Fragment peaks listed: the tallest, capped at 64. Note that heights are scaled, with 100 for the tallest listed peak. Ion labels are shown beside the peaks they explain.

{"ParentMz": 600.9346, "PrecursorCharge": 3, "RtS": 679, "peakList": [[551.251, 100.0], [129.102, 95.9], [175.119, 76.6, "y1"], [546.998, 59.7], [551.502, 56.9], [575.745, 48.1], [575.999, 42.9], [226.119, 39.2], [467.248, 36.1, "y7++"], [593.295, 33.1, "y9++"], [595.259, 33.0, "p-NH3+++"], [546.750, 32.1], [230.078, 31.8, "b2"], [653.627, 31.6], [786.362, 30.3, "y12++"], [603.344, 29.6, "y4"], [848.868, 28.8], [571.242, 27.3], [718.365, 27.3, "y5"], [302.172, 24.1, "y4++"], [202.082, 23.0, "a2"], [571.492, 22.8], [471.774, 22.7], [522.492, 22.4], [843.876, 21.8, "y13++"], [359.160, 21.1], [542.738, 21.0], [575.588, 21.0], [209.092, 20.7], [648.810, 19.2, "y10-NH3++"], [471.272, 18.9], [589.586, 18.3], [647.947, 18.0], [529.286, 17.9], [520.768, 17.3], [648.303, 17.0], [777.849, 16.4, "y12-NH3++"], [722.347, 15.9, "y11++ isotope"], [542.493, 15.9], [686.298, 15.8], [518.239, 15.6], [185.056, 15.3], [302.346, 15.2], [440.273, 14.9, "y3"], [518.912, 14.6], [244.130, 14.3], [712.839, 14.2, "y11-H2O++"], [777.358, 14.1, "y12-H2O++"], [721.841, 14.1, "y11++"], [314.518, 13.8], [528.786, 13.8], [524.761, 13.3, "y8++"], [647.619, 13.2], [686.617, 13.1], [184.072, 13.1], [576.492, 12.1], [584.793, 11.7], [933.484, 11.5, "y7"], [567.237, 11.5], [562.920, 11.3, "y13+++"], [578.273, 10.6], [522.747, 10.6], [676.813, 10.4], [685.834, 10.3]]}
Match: NDEEQHDSKDYHKR [confident, 99%]
Explained intensity: 32%
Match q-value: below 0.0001
Stretches of unproven order: E4-Q5, S8-K9, H12-K13

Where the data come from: Source organism: Giardia duodenalis assemblage B. Recorded for this sample: strain: WBC6; material: trophozoites; genotype: wild type (untransfected); medium: modified TYI-S-33. The sample was digested using trypsin. Acquisition: HCD on Q Exactive HF.